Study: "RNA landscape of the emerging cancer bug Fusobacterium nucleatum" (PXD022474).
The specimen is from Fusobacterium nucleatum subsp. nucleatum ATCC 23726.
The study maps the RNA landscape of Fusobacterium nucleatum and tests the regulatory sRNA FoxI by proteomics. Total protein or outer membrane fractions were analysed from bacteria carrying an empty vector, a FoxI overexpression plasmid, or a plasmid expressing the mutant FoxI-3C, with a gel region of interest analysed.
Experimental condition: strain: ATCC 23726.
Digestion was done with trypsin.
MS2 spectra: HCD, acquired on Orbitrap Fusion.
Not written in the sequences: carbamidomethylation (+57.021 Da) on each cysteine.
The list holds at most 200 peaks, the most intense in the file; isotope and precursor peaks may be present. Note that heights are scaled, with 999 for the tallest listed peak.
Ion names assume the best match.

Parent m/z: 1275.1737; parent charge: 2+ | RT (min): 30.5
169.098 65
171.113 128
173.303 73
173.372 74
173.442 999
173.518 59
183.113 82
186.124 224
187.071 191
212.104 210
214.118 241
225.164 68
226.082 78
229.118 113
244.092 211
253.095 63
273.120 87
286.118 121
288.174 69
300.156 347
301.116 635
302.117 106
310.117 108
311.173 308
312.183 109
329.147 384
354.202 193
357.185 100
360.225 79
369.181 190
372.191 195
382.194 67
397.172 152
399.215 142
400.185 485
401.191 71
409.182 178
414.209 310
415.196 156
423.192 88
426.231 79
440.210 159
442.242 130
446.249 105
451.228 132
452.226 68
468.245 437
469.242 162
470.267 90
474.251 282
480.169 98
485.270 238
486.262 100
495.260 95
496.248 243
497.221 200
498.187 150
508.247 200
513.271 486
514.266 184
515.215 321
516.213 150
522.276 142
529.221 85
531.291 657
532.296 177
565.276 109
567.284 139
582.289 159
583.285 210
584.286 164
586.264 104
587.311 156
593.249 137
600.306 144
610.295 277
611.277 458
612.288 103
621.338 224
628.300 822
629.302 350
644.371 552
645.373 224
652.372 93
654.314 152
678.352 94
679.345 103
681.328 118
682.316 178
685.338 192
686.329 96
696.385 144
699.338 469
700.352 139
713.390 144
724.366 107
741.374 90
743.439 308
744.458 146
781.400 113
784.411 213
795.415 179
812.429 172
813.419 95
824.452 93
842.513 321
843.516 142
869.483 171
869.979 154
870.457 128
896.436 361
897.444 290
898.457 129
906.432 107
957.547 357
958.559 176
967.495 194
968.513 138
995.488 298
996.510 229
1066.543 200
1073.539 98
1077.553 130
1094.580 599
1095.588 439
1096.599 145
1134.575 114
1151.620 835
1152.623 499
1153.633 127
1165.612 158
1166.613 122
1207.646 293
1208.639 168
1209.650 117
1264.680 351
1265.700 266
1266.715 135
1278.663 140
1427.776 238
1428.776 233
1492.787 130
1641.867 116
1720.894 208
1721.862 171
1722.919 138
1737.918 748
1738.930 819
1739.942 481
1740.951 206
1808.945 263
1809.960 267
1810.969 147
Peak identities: 360.225 (y3 +NVK); 531.291 (y5 +GN); 644.371 (y6 +I); 743.439 (y7 +V); 842.513 (y8 +V); 957.547 (y9 +D); 1094.580 (y10 +H); 1151.620 (y11 +G); 1264.680 (y12 +I); 1427.776 (y13 +Y); 1737.918 (y16 +PNV); 869.483 (y16++); 1808.945 (y17 +A); 171.113 (b2 +IG); 300.156 (b3 +E); 513.271 (b5 +NV); 628.300 (b6 +D); 741.374 (b7 +I); 812.429 (b8 +A); 514.266 (y5-NH3); 1077.553 (y10-NH3); 1134.575 (y11-NH3); 1720.894 (y16-NH3); 397.172 (b4-NH3); 495.260 (b5-H2O); 496.248 (b5-NH3); 610.295 (b6-H2O); 611.277 (b6-NH3); 724.366 (b7-NH3); 485.270 (a5); 713.390 (a7); 286.118 (internal GNN); 301.116 (internal GEN); 310.117 (internal GHD); 311.173 (internal PNV); 329.147 (internal NVD); 400.185 (internal GENV); 409.182 (internal GHDV); 451.228 (internal HDVV); 302.117 (internal GEN M+1); 401.191 (internal GENV M+1); 532.296 (y5 M+1); 629.302 (b6 M+1); 645.373 (y6 M+1); 843.516 (y8 M+1); 869.979 (y16++ M+1); 1095.588 (y10 M+1); 1096.599 (y10 M+2); 1152.623 (y11 M+1); 1153.633 (y11 M+2); 1428.776 (y13 M+1); 1738.930 (y16 M+1); 1739.942 (y16 M+2); 1740.951 (y16 M+3); 1809.960 (y17 M+1); 1810.969 (y17 M+2)
Best match: IGENVDIAPNVYIGHDVVIGNNVK - 99%
Mods: none
Chemical formula: C113H181N31O36
Theoretical neutral mass: 2548.3286 Da
Precursor mass error: +1.7 ppm
Share of listed intensity explained: 51%
Bond coverage: 16 of 23
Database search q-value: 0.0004
Protein match: UDP-3-O-acylglucosamine N-acyltransferase (lpxD, Q8R6D9)
Residues whose order the peaks leave open: I1-G2, N4-V5, P9-V11, G20-N21, N22-K24